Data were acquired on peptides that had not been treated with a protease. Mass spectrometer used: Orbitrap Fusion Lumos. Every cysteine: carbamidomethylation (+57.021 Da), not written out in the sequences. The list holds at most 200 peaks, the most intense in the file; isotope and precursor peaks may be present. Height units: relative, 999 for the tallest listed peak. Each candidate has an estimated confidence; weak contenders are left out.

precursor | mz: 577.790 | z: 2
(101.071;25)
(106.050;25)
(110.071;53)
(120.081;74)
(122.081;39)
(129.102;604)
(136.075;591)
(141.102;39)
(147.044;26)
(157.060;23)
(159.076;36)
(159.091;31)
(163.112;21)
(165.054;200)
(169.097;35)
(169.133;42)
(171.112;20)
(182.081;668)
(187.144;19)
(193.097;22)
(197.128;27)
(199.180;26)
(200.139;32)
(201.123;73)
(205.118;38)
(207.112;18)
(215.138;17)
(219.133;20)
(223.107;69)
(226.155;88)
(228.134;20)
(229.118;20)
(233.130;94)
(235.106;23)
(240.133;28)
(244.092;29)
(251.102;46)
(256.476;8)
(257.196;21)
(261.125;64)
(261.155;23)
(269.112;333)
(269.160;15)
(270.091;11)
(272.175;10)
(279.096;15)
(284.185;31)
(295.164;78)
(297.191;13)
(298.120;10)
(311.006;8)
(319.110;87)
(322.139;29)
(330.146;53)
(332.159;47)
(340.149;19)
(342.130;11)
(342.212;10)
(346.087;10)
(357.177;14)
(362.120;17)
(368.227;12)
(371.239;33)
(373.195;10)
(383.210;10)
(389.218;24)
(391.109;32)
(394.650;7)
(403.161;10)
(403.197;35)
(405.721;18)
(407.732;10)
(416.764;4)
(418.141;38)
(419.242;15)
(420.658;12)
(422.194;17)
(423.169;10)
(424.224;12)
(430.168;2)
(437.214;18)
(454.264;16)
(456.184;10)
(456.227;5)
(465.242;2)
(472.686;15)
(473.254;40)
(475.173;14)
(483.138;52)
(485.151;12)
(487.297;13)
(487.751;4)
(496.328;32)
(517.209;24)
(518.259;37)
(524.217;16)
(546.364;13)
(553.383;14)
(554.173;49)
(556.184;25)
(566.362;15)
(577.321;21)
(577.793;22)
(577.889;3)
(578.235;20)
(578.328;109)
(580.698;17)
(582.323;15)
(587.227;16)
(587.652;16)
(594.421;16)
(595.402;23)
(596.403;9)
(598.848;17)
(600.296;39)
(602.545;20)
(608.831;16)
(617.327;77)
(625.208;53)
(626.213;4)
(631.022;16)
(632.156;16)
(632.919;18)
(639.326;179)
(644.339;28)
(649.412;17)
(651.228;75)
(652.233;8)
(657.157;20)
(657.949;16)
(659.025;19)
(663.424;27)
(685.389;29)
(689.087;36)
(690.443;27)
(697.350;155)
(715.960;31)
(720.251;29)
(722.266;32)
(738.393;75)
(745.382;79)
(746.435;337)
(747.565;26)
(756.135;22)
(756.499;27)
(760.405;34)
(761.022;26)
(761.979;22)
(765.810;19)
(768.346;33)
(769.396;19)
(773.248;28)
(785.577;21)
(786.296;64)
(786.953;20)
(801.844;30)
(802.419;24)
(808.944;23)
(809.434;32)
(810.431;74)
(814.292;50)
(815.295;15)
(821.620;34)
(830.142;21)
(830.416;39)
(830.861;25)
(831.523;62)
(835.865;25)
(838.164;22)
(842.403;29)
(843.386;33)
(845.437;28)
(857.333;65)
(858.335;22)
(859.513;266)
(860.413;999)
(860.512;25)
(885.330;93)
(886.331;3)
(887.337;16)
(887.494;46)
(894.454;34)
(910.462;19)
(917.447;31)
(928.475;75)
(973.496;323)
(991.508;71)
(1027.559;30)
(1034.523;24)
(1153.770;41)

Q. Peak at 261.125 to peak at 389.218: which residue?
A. The two peaks differ by 128.093; this matches lysine (K), residue mass 128.095.

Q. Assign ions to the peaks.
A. 101.071 immonium Q; 136.075 immonium Y; 182.081 y(1); 233.130 a(2); 261.125 b(2); 295.164 y(2); 357.177 internal EVQ; 373.195 b(6)^2+; 389.218 b(3); 422.194 b(7)-NH3^2+; 454.264 internal PKEV; 518.259 b(4); 582.323 internal PKEVQ; 600.296 b(5)-NH3; 617.327 b(5); 697.350 internal PKEVQD; 745.382 b(6); 842.403 b(7)-H2O; 843.386 b(7)-NH3; 860.413 b(7); 894.454 y(7); 973.496 b(8); 991.508 y(8)

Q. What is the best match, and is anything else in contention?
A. YPKEVQDLY
How sure: 99%
Other contenders: none found

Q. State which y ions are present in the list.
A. y1, y2, y7 and y8.

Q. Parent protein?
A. Transcriptional adapter 2-alpha (TADA2A, O75478, Homo sapiens), residues 243 to 251.